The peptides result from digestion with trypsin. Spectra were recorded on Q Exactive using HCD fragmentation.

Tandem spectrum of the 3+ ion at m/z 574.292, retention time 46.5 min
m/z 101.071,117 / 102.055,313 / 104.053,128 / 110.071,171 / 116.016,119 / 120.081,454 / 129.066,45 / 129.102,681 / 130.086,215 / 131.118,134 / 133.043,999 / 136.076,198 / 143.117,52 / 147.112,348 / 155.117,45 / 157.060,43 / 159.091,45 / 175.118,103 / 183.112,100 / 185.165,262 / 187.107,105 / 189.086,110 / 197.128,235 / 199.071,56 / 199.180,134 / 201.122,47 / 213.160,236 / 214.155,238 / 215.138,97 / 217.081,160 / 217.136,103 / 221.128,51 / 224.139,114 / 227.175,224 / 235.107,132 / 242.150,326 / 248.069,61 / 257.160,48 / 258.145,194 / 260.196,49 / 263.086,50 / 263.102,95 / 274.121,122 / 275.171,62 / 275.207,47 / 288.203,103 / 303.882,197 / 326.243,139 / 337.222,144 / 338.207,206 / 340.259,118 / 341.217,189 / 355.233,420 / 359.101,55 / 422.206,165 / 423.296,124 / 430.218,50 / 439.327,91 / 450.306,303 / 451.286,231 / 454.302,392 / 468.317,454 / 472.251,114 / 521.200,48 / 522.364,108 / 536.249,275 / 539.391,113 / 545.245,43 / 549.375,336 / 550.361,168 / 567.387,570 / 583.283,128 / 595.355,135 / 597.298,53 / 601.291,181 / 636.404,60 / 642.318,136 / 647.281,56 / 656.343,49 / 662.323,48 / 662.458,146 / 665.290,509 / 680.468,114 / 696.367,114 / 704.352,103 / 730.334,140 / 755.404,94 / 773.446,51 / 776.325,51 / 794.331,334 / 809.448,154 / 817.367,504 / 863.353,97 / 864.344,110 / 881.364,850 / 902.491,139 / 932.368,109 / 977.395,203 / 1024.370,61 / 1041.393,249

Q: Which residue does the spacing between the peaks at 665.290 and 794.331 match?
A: The observed gap, 129.041, agrees with the residue mass of glutamate (E), 129.043.

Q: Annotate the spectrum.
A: [(101.071, "a1"), (102.055, "Imm-E"), (104.053, "Imm-M"), (129.102, "y1-H2O"), (130.086, "y1-NH3"), (133.043, "Imm-C(cam)"), (147.112, "y1"), (185.165, "int(LV-CO)"), (189.086, "int(SE-CO)"), (199.071, "int(SE-H2O)"), (199.180, "int(LI-CO)"), (213.160, "int(LV)"), (214.155, "a2"), (217.081, "int(SE)"), (224.139, "b2-H2O"), (227.175, "int(LI)"), (242.150, "b2"), (248.069, "int(C(cam)S)"), (257.160, "y2-H2O"), (258.145, "y2-NH3"), (274.121, "int(LC(cam))"), (275.171, "y2"), (326.243, "int(ILV)"), (337.222, "b3-H2O"), (338.207, "b3-NH3"), (340.259, "int(LIL)"), (355.233, "b3"), (422.206, "y3"), (439.327, "int(LILV)"), (450.306, "b4-H2O"), (451.286, "b4-NH3"), (468.317, "b4"), (472.251, "y4-CH4SO"), (521.200, "y8++"), (536.249, "y4"), (539.391, "a5"), (549.375, "b5-H2O"), (550.361, "b5-NH3"), (567.387, "b5"), (601.291, "y5-CH4SO"), (647.281, "y5-H2O"), (662.458, "b6-H2O"), (665.290, "y5"), (680.468, "b6"), (730.334, "y6-CH4SO"), (776.325, "y6-H2O"), (794.331, "y6"), (817.367, "y7-CH4SO"), (863.353, "y7-H2O"), (864.344, "y7-NH3"), (881.364, "y7"), (977.395, "y8-CH4SO"), (1024.370, "y8-NH3"), (1041.393, "y8")]

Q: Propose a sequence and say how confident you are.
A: QLILVLC(cam)SEENM(ox)QK [0.99]

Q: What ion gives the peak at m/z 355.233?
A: What appears at m/z 355.233 is b3, namely the first 3 residues (QLI), charge 1+.

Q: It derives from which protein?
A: Leucine-rich PPR motif-containing protein, mitochondrial (LRPPRC, P42704), residues 684 to 697.